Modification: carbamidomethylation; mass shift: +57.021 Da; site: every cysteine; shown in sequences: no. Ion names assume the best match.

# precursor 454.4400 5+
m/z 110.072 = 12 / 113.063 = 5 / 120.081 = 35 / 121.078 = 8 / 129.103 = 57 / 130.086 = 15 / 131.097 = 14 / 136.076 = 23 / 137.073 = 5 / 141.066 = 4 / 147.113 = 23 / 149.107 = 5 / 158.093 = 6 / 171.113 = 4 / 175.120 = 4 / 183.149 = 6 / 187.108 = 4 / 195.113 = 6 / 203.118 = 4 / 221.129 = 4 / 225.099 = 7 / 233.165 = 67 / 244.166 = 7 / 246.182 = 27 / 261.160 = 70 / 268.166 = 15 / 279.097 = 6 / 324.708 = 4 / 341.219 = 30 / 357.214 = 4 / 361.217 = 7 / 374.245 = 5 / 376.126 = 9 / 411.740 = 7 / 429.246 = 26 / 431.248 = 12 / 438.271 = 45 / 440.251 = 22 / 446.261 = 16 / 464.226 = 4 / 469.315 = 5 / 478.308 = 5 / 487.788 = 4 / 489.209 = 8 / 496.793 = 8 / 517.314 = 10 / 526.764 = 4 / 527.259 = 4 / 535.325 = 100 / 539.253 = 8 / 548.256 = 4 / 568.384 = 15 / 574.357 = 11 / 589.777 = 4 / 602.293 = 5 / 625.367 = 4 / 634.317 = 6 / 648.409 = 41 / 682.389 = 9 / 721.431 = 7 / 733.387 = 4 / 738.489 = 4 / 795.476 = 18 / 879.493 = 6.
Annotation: nothing assigned
Top candidate: not identified

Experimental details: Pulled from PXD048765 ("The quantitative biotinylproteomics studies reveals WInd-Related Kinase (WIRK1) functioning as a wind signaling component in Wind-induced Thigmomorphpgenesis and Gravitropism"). organism=Arabidopsis thaliana. Experimental condition: material: aerial parts; treatment: wind 4 m/s for 5 min; genotype: MKK2-TurboID transgenic. The instrument in this experiment was Orbitrap Fusion Lumos.